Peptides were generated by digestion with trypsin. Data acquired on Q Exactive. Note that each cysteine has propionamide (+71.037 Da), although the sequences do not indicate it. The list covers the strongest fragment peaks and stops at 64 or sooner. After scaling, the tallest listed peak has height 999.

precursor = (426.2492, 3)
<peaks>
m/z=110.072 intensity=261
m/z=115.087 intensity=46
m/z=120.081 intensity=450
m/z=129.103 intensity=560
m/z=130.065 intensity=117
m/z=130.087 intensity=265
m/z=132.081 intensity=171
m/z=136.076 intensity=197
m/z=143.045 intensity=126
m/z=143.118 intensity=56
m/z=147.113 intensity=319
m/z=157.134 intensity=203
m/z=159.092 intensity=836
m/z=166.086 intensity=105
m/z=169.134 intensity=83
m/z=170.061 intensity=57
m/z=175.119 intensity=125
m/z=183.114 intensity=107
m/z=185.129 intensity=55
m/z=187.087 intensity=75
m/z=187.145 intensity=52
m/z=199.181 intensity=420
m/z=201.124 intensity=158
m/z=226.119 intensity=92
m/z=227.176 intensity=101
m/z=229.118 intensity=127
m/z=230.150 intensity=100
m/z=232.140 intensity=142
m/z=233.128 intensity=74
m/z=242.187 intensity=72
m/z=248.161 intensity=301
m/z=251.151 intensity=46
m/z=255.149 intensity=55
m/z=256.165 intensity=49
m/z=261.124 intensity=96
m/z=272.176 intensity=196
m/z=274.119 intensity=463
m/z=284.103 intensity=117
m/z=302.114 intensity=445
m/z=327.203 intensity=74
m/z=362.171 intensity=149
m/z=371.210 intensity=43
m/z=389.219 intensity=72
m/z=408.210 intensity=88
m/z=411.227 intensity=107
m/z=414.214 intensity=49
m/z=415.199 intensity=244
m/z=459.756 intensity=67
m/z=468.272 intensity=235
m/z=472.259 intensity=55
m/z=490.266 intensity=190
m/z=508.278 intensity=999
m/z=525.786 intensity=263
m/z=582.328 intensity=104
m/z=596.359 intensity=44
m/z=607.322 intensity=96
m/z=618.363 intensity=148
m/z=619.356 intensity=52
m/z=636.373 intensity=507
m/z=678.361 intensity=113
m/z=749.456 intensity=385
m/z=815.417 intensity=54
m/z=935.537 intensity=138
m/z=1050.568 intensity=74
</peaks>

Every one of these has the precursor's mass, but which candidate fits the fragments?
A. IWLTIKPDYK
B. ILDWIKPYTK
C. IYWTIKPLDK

Candidate B. Matches among the b and y ions: 2 for A, 12 for B and 2 for C.

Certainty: near certain
Peak assignments: y1-H2O = 129.103, y1-NH3 = 130.087, Imm-Y = 136.076, y1 = 147.113, Imm-W = 159.092, a2 = 199.181, int LD-CO = 201.124, b2 = 227.176, int LD = 229.118, y2-H2O = 230.150, int PY-CO = 233.128, int IK = 242.187, y2 = 248.161, int PY = 261.124, int DW-CO = 274.119, int DW = 302.114, int PYT = 362.171, int KPY = 389.219, y3 = 411.227, int LDW = 415.199, y7-NH3++ = 459.756, y7++ = 468.272, y4-H2O = 490.266, y4 = 508.278, y8++ = 525.786, y9++ = 582.328, y5-H2O = 618.363, y5 = 636.373, y6 = 749.456, y7 = 935.537, y8 = 1050.568